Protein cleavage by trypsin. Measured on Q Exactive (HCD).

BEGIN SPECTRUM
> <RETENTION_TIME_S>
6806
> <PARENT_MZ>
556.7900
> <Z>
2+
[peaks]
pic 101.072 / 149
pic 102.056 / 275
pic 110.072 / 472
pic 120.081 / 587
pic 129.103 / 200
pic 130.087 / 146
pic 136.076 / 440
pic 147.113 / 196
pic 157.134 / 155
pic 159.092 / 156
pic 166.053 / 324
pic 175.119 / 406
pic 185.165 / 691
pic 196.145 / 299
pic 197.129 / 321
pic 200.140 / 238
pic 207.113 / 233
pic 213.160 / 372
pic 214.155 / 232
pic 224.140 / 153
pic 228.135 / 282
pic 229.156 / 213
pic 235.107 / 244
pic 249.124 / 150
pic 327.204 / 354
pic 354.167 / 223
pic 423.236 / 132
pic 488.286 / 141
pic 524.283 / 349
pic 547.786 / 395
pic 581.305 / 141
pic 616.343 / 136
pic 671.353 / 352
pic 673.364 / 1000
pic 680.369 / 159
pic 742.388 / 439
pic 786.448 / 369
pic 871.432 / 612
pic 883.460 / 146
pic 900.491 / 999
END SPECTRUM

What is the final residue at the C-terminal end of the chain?
R, arginine.

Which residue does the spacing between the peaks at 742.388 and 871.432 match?
Gap 129.044: glutamate (E), residue mass 129.043.

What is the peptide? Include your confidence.
QLEAFTFTR [0.99]

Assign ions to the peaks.
101.072 (a1), 102.056 (imm(E)), 120.081 (imm(F)), 175.119 (y1), 214.155 (a2), 224.140 (b2-H2O), 354.167 (b3-NH3), 423.236 (y3), 524.283 (y4), 547.786 (p-H2O²⁺), 671.353 (y5), 742.388 (y6), 871.432 (y7)

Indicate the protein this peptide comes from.
Mucin 1, cell surface associated (C15orf39, A0A8V0ZNN1, Gallus gallus), residues 752 to 760.

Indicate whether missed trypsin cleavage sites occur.
None present.

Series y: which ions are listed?
y1, y3, y4, y5, y6 and y7.

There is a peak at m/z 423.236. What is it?
m/z 423.236 = y3; the last 3 residues (FTR), charge 1+.